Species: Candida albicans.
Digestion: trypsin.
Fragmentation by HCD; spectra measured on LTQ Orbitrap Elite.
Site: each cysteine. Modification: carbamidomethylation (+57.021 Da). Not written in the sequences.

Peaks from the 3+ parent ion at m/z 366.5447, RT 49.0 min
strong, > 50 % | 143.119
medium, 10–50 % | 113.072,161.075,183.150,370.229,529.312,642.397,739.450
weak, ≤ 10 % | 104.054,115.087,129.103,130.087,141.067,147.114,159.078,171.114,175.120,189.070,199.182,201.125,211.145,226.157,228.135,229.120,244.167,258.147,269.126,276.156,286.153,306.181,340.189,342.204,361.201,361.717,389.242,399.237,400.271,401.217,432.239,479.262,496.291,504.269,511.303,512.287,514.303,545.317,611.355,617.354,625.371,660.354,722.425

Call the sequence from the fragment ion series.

With a charge of 3+, the precursor at m/z 366.5447 amounts to 1096.612 Da as a neutral molecule.

y series read C-terminus first; origin at water plus a proton (19.018):
y1 147.114: +128.096 = K
y2 244.167: +97.053 = P
y3 400.271: +156.104 = R
y4 529.312: +129.041 = E
y5 642.397: +113.085 = L/I
y6 739.450: +97.053 = P
Subtracting the last y ion from MH+: 358.17 = a stretch of undetermined residues

Starting from a proton (1.007), the b series reads from the N-terminus:
b2 171.114: +170.107 = a gap that fits A + V, or G + L/I (order open)
b3 228.135: +57.021 = G

Across the two ladders, b 228.135 to the complement of y 739.450: 131.04 = M

The steps fix <gap 170.107>GMPLERPK, where a mass stands for residues that they leave open. L is written for L/I.

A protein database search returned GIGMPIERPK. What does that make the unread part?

- GI: calculated 170.106, observed 170.107
The whole peptide comes to 1096.606 Da, against 1096.612 measured.

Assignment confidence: near certain
Labelled peaks:
104.054 immonium M
129.103 y1-H2O
130.087 y1-NH3
143.119 a2
147.114 y1
161.075 int(GM-CO)
171.114 b2
183.150 int(PI-CO)
189.070 int(GM)
211.145 int(PI)
226.157 y2-H2O
228.135 b3
244.167 y2
286.153 int(ER)
340.189 int(PIE)
361.717 y6-NH3++
370.229 y6++
399.237 int(IER)
400.271 y3
496.291 int(PIER)
511.303 y4-H2O
512.287 y4-NH3
529.312 y4
625.371 y5-NH3
642.397 y5
722.425 y6-NH3
739.450 y6